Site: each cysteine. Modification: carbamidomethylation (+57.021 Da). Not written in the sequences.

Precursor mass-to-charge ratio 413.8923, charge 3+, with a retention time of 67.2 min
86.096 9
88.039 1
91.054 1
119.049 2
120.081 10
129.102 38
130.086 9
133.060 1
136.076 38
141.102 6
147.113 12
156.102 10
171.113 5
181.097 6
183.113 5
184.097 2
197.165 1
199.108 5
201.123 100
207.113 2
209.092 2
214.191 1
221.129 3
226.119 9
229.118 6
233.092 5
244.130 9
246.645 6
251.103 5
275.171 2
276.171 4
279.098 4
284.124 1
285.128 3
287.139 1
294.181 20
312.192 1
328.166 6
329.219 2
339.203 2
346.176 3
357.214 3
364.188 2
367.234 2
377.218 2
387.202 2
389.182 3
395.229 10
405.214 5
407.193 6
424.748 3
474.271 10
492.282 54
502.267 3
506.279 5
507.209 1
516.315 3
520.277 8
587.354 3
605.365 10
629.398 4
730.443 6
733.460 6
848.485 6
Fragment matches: y1 +K = 147.113 | y2 +F = 294.181 | y3 +T = 395.229 | y4 +P = 492.282 | y4²⁺ = 246.645 | y5 +I = 605.365 | y6 +K = 733.460 | y6²⁺ = 367.234 | y7 +D = 848.485 | y7²⁺ = 424.748 | y8²⁺ +Y = 506.279 | b2 +DI = 229.118 | b4 +YD = 507.209 | y1-H2O = 129.102 | y1-NH3 = 130.086 | y2-H2O = 276.171 | y3-H2O = 377.218 | y4-H2O = 474.271 | y5-H2O = 587.354 | a1 = 88.039 | a2 = 201.123 | a3 = 364.188 | PT-CO internal = 171.113 | PT-H2O internal = 181.097 | PT internal = 199.108 | DK internal = 244.130 | YD-CO internal = 251.103 | YD internal = 279.098 | IPT internal = 312.192 | PTF-H2O internal = 328.166 | PTF internal = 346.176 | DKI internal = 357.214 | YDK internal = 407.193 | IYDK internal = 520.277 | imm(L/I) = 86.096 | imm(F) = 120.081 | imm(Y) = 136.076
Call: DIYDKIPTFK
Certainty: almost certain
Competing matches: nothing close
Modifications: none | Calculated mass: 1238.6547 Da | Source protein: Zeaxanthin epoxidase, chloroplastic (KIW84_042651, A0A9D4XFT2) | Residues: 354-363

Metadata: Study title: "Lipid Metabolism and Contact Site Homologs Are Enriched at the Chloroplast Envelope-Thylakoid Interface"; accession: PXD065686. The sample under study is from Lathyrus oleraceus. Conditions of this sample: material: chloroplast membrane fraction; extract: sucrose gradient membrane fraction, in-gel tryptic digest. Digestion of the proteins employed trypsin. Measurements were performed with Orbitrap Eclipse as the instrument.